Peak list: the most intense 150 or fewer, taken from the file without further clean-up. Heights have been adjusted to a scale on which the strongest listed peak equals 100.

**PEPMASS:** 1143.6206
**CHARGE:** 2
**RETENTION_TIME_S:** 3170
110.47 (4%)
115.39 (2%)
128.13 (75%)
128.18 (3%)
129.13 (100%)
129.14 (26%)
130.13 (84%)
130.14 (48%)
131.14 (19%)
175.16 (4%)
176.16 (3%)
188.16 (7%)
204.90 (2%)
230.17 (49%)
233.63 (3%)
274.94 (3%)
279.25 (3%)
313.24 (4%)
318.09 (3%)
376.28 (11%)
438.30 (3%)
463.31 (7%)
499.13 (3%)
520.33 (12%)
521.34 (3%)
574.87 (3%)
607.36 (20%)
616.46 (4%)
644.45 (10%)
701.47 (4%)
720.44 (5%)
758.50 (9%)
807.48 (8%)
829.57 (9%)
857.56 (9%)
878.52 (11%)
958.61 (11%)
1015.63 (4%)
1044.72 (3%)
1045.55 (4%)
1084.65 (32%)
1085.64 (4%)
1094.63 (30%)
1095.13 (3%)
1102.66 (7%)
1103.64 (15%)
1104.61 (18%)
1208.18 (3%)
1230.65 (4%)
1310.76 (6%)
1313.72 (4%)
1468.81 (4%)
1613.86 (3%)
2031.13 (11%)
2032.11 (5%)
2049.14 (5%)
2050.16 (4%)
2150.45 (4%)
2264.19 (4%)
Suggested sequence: [TMT6plex]-GK[TMT6plex]GGVTGS[Phospho]PEASISGSK[TMT6plex]
Chance of being right: 0.99
Molecular formula: C86[13C]12H168N22[15N]3O34P | Precursor error: +1.3 ppm | Intensity explained: 83% | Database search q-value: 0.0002 | Protein: Neuroblast differentiation-associated protein AHNAK (AHNAK, Q09666) | Protein positions: 5724-5740 | Organism: Homo sapiens | Measured neutral mass: 2285.227 Da | Order not shown by the fragments: G1-K2, P9-E10
Marked peaks:
ion	m/z
reporter ion	129.13
reporter ion	130.13
reporter ion	128.13
whole tag	230.17
reporter ion	130.14
b8-H3PO4	1084.65
p-H3PO4^2	1094.63
reporter ion	129.14
y4	607.36
reporter ion	131.14
y9	1104.61
y3	520.33
y1	376.28
y7	878.52
b6	958.61
b2	644.45
a5	829.57
b5	857.56
b4	758.50
y6	807.48
y2	463.31
b10-H3PO4	1310.76
y5	720.44
y11-H3PO4	1230.65
b12-H3PO4	1468.81
b7	1015.63
b3	701.47
a2	616.46
p-H3PO4^2 13C	1095.13
y3 13C	521.34

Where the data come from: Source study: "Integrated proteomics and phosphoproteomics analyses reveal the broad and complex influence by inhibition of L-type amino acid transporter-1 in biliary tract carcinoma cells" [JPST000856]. Source organism: Homo sapiens. Experimental condition: strain: KKU-213; material: biliary tract cancer cells; extract: IMAC phosphopeptide enrichment. The peptides result from digestion with trypsin. MS instrument: Q Exactive.